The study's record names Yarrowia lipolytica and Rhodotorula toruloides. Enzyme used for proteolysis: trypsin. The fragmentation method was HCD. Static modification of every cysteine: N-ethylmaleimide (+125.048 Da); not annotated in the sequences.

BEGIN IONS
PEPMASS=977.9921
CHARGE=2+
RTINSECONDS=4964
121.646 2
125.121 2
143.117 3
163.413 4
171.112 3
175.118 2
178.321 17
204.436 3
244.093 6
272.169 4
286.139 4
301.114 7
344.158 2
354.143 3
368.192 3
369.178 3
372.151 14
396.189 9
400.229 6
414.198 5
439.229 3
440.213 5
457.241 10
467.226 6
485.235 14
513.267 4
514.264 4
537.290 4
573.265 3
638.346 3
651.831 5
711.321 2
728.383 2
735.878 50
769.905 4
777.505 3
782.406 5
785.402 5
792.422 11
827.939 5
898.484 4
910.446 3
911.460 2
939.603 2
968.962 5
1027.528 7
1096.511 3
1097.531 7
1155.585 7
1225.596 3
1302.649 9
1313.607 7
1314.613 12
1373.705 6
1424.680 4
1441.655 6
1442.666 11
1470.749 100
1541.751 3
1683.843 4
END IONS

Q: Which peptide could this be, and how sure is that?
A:
- GGADALPAFQELFTHGAPR (confidence 99%)

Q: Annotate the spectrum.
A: 1470.749 (y(13)), 735.878 (y(13)++), 485.235 (b(6)), 372.151 (b(5)), 792.422 (y(14)++), 457.241 (a(6)), 1302.649 (y(11)), 301.114 (b(4)), 1155.585 (y(10)), 1027.528 (y(9)), 467.226 (b(6)-H2O), 400.229 (y(4)), 1373.705 (y(12)), 244.093 (int(GAD)), 651.831 (y(11)++), 827.939 (y(15)++), 785.402 (y(7)), 537.290 (y(5)), 1683.843 (b(17)), 514.264 (y(9)++), 898.484 (y(8)), 272.169 (y(2)), 638.346 (y(6)), 354.143 (b(5)-H2O), 573.265 (int(PAFQE)), 910.446 (b(10)-H2O), 344.158 (a(5)), 175.118 (y(1))

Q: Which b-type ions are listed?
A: b4, b5, b6 and b17.

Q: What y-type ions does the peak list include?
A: y1, y2, y4, y5, y6, y7, y8, y9, y10, y11, y12, y13, y14 and y15.

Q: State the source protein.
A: Eukaryotic translation initiation factor 3 subunit L (FGENESH: predicted gene_7.194, A0A0K3CG87, Rhodotorula toruloides), residues 391 to 409 (shared; other genes: 2).